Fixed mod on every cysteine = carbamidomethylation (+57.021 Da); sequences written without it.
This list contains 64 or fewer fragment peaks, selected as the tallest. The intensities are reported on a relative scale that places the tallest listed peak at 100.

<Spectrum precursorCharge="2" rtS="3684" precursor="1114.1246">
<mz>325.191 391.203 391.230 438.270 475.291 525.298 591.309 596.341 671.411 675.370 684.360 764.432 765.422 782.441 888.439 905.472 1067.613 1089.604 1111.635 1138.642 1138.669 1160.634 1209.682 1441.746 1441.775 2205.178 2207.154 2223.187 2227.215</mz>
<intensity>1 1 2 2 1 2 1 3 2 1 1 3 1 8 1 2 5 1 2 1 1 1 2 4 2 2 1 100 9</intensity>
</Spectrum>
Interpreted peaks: {"671.411": "y6", "1067.613": "y10", "1138.642": "y11", "1209.682": "y12", "591.309": "b5", "905.472": "b8", "1089.604": "b10", "1160.634": "b11", "525.298": "y10-H2O^2+", "596.341": "y12-H2O^2+", "888.439": "b8-NH3"}
Putative IDs:
- NYSLITNVLAAPEGISPLQVK (90%)
Modifications: none
Elemental formula: C101H167N25O31
Share of listed intensity explained: 13%
Bonds covered: 6 of 20
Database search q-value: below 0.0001
Protein match: Electron transfer flavoprotein subunit alpha/FixB family protein (D1632_11845, A0A3M7L8H5)
Species: Chryseobacterium nematophagum
Measured neutral mass: 2226.235 Da

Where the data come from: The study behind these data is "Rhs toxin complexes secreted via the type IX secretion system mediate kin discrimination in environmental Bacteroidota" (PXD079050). Sample source (organism): Chryseobacterium nematophagum. Sample details: material: culture supernatant (secreted proteins); genotype: wild type; time: overnight culture; extract: TCA precipitation. Proteins were proteolysed with trypsin. Note that the instrument was timsTOF HT.